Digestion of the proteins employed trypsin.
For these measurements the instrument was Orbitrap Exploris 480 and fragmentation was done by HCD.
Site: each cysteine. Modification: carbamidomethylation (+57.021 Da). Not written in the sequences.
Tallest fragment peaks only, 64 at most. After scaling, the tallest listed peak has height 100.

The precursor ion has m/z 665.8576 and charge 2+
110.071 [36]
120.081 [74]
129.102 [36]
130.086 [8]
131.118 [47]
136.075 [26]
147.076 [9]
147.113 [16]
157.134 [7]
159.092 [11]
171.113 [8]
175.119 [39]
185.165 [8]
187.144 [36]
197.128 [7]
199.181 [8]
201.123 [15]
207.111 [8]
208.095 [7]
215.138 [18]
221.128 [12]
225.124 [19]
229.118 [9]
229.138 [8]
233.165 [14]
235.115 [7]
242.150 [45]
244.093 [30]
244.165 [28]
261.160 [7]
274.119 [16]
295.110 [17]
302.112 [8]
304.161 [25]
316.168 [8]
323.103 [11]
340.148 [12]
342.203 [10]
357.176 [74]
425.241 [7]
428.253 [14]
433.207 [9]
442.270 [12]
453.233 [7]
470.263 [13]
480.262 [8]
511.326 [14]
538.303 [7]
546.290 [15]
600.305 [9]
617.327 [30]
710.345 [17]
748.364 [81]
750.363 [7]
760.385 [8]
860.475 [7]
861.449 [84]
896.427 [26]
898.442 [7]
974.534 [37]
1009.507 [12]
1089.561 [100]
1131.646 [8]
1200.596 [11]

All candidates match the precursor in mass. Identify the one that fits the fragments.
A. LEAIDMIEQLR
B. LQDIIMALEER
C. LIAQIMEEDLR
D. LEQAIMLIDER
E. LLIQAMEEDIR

Choice B, LQDIIMALEER. Count of matched b and y ions: 1 for A, 12 for B, 1 for C, 2 for D and 1 for E.

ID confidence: almost certain, 99%
Identified fragments: 175.119: y1; 201.123: int(DI-CO); 225.124: b2-NH3; 229.118: int(DI); 242.150: b2; 244.093: int(QD); 304.161: y2; 316.168: int(IMA); 340.148: b3-NH3; 342.203: int(DII); 357.176: b3; 433.207: y3; 453.233: b4-NH3; 470.263: b4; 546.290: y4; 600.305: y5-NH3; 617.327: y5; 748.364: y6; 861.449: y7; 974.534: y8; 1089.561: y9; 1200.596: y10-NH3